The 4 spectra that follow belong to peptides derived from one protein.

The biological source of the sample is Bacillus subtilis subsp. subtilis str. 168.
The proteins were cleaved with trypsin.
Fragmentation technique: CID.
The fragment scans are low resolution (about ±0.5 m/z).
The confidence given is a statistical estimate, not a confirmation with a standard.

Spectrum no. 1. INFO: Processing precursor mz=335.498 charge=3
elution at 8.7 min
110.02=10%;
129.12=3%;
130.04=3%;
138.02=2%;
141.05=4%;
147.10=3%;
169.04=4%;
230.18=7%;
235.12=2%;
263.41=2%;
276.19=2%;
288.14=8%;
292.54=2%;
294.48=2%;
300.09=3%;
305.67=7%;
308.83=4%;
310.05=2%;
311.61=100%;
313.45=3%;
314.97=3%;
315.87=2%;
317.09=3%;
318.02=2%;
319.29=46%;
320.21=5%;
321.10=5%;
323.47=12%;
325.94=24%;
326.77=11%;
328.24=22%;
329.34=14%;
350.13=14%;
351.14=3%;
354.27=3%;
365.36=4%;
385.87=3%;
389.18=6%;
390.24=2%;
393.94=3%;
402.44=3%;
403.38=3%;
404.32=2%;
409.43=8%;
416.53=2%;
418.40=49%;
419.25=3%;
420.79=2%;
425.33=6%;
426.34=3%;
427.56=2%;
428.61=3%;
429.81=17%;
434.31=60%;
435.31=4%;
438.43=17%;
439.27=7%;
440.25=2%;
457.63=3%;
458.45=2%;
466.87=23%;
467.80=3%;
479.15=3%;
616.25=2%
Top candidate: HPDEHLEK - 0.99
Peaks accounted for:
434.31	y7++
319.29	y5-H2O++
328.24	y5++
429.81	b7++
350.13	b3
110.02	H immonium
389.18	y3
479.15	b4
147.10	y1
351.14	b3 iso1
235.12	b2
276.19	y2
616.25	b5

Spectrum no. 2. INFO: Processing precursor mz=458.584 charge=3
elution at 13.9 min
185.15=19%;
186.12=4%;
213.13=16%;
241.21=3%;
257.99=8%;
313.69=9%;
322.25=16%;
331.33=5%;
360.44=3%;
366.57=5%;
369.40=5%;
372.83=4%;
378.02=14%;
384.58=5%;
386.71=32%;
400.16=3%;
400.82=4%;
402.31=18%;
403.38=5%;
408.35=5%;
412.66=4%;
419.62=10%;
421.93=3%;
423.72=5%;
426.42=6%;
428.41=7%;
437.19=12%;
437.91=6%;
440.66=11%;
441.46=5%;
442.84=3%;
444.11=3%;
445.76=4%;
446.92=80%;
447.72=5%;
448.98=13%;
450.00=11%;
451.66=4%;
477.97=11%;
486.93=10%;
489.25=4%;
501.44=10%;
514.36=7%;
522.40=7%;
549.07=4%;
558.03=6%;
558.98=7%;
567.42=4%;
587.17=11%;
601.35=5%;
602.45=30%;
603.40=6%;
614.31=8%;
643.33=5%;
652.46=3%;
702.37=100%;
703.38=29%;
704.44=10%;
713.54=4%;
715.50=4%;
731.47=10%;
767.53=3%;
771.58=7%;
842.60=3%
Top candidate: TRQQEETVAALK - 0.99
Peaks accounted for:
386.71	b6++
602.45	y6
402.31	y4
322.25	b5++
437.19	b7++
477.97	b8-H2O++
501.44	y5
731.47	y7
486.93	b8++
614.31	b11++
558.98	y10++
514.36	b4
522.40	b9++
603.40	y6 iso1
643.33	b5
403.38	y4 iso1
331.33	y3
241.21	b2-NH3

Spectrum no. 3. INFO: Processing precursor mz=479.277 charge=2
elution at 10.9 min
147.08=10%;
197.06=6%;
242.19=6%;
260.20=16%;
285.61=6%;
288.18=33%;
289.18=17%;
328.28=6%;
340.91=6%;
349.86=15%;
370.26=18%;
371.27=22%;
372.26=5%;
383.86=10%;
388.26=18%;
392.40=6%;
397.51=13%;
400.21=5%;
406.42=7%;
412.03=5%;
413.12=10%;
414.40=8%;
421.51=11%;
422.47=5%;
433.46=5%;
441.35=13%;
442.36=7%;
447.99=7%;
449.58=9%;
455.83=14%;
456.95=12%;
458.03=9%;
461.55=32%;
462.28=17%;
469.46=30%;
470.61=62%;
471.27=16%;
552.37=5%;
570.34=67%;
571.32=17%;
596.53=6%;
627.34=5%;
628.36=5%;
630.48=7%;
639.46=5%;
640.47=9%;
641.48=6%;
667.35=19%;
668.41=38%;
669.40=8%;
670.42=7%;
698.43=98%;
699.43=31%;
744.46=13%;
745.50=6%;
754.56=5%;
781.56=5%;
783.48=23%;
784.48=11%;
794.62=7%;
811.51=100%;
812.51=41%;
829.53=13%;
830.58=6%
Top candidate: GRNLEQLK - 0.98
Peaks accounted for:
811.51	b7
698.43	b6
570.34	b5
470.61	p-H2O++
812.51	b7 iso1
699.43	b6 iso1
783.48	a7
371.27	y3-NH3
370.26	y3-H2O
388.26	y3
571.32	b5 iso1
260.20	y2
349.86	b6++
441.35	b4
744.46	y6
147.08	y1
630.48	y5
197.06	b2-NH3
242.19	y2-H2O
328.28	b3
745.50	y6 iso1
552.37	b5-H2O
372.26	y3-NH3 iso1

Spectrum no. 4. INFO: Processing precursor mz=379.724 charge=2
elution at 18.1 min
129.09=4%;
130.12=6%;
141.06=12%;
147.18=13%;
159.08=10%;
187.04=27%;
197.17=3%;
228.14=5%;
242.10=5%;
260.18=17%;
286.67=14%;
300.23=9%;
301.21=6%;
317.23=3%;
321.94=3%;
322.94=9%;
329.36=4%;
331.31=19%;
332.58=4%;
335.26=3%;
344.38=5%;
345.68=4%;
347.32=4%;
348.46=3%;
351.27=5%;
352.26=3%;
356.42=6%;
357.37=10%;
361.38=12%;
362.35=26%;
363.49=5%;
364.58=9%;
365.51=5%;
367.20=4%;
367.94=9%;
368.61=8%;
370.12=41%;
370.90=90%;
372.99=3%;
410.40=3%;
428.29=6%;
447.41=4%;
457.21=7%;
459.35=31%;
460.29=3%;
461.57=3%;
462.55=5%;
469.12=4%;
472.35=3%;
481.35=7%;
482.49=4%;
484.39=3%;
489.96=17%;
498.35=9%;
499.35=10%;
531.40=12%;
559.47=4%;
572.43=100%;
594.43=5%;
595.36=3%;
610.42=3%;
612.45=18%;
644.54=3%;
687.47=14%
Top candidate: ADIQALK - 0.98
Peaks accounted for:
572.43	y5
370.90	p-H2O++
459.35	y4
187.04	b2
331.31	y3
612.45	b6
260.18	y2
286.67	y5++
687.47	y6
147.18	y1
159.08	a2
499.35	b5
300.23	b3
481.35	b5-H2O
130.12	y1-NH3
428.29	b4
594.43	b6-H2O
460.29	y4 iso1

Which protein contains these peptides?
5-methyltetrahydropteroyltriglutamate--homocysteine methyltransferase (metE, P80877).

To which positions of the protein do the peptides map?
GRNLEQLK (267-274), HPDEHLEK (334-341), ADIQALK (380-386), TRQQEETVAALK (734-745).

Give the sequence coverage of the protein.
covered=35; length=762 residues; coverage=5%